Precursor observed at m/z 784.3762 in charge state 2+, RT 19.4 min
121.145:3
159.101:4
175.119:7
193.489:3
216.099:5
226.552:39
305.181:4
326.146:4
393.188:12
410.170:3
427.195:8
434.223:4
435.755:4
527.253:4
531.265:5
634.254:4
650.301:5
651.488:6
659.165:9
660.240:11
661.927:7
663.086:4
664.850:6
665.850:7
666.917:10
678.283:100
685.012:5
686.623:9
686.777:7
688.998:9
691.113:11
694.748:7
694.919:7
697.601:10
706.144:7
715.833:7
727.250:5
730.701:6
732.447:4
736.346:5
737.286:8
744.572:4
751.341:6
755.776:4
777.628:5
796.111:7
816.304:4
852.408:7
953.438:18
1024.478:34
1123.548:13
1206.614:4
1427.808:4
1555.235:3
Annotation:
1024.478  y10
953.438  y9
1123.548  y11
427.195  b5-H2O
852.408  y8
751.341  y7
650.301  y6
434.223  y4
305.181  y3
527.253  b6-NH3
326.146  b4-H2O
Best match: AGTNTVATTTTDETGK
Confidence: 99%
Modifications: none | Calculated mass: 1566.7373 Da | Mass error: +0.3 ppm | Bond coverage: 8 of 15 | Precursor neutral mass: 1566.738 Da

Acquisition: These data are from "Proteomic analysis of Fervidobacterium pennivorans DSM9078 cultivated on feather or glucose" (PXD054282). Sample origin: Fervidobacterium pennivorans DSM 9078. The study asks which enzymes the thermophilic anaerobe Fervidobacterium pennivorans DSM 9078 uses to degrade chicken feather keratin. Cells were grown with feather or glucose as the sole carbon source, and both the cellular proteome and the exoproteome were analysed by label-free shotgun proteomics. The digesting enzyme was trypsin. The instrument in this experiment was Orbitrap Exploris 480.